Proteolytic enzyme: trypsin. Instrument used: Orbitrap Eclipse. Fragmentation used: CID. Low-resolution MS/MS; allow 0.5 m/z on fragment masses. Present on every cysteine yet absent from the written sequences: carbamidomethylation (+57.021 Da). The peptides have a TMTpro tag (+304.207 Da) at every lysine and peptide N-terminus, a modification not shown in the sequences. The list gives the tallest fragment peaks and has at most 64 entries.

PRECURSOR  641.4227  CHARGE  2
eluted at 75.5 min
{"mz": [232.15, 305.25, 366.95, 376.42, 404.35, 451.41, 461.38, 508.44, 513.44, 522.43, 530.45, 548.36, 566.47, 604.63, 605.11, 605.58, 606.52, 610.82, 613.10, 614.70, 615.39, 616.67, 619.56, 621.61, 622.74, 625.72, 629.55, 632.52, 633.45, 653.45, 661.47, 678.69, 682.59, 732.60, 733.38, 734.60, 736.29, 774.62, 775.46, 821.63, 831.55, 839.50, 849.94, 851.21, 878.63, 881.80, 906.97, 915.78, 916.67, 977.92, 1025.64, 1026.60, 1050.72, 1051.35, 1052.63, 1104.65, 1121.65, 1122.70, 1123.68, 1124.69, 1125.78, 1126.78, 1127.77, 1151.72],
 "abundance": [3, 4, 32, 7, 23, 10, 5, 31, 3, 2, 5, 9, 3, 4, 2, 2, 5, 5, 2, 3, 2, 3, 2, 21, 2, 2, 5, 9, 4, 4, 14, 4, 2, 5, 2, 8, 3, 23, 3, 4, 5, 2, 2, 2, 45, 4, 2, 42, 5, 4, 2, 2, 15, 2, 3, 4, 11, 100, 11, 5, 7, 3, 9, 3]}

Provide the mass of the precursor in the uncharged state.
1280.831 Da, where the mass equals 2 times (m/z − 1.00728).

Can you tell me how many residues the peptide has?
The peptide is 7 residues long.

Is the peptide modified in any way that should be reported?
The answer is no.

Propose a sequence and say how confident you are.
VGSIIGK
Conf.: firm, 99%

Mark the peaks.
451.41 -> y1, 508.44 -> y2, 621.61 -> y3, 734.60 -> y4, 821.63 -> y5, 878.63 -> y6, 404.35 -> b1, 461.38 -> b2, 548.36 -> b3, 661.47 -> b4, 774.62 -> b5, 831.55 -> b6, 530.45 -> b3-H2O, 376.42 -> a1, 632.52 -> precursor-H2O++, 622.74 -> y3 isotope, 775.46 -> b5 isotope

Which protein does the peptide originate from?
Poly(rC)-binding protein 1 (Pcbp1, P60335), residues 25 to 31; it is shared, with other genes numbering 3.

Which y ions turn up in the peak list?
y1, y2, y3, y4, y5 and y6.

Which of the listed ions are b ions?
b1, b2, b3, b4, b5 and b6.

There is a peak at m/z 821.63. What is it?
Identity of m/z 821.63: y5 - the last 5 residues (SIIGK), charge 1+.